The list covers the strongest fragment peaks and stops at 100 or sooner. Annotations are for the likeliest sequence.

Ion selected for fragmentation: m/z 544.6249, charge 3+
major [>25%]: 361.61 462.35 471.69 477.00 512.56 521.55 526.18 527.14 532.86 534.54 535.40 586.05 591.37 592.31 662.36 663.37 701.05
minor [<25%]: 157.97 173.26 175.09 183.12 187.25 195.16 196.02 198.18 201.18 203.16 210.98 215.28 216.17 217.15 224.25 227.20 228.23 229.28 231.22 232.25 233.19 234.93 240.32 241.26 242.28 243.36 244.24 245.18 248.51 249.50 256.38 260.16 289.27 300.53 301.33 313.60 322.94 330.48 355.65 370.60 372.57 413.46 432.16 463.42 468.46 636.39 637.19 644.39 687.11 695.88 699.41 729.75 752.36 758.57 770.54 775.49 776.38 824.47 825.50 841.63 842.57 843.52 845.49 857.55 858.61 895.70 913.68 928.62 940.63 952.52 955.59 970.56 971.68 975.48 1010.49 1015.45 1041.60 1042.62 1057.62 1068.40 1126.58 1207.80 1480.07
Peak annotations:
| m/z | ion |
|---|---|
| 591.37 | y5 |
| 662.36 | y6 |
| 521.55 | b10++ |
| 462.35 | y4 |
| 477.00 | b9-H2O++ |
| 512.56 | b10-H2O++ |
| 586.05 | b11++ |
| 663.37 | y6 iso1 |
| 701.05 | b13++ |
| 592.31 | y5 iso1 |
| 463.42 | y4 iso1 |
| 644.39 | y6-H2O |
| 636.39 | b12++ |
| 687.11 | y13-H2O++ |
| 699.41 | b6 |
| 432.16 | y8++ |
| 970.56 | b9 |
| 857.55 | b8 |
| 775.49 | y7 |
| 232.25 | y2 |
| 729.75 | b14++ |
| 858.61 | b8 iso1 |
| 695.88 | y13++ |
| 770.54 | b7 |
| 845.49 | y8-NH3 |
| 776.38 | y7 iso1 |
| 1041.60 | b10 |
| 971.68 | b9 iso1 |
| 242.28 | b2 |
| 1042.62 | b10 iso1 |
Likeliest peptide: LKQSLEASLAETEGR
Probability correct: 0.99
PTMs: none
Chemical formula: C68H118N20O26
Error: +0.2 ppm
Explained intensity: 51%
Bond coverage: 10 of 14
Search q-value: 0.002
Protein: Keratin, type I cytoskeletal 10 (KRT10, P13645)
Position in protein: 385-399
Observed mass: 1630.853 Da
Peptide ends: one end was not made by the enzyme
Order not shown by the fragments: L1-K2, Q3-E6

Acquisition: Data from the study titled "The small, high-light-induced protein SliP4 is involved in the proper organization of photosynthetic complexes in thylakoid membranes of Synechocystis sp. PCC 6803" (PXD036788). Sampled organism(s): Synechocystis sp. PCC 6803. Protease used: trypsin. Instrument: LTQ Orbitrap Velos. Fragment m/z values are accurate only to about 0.5.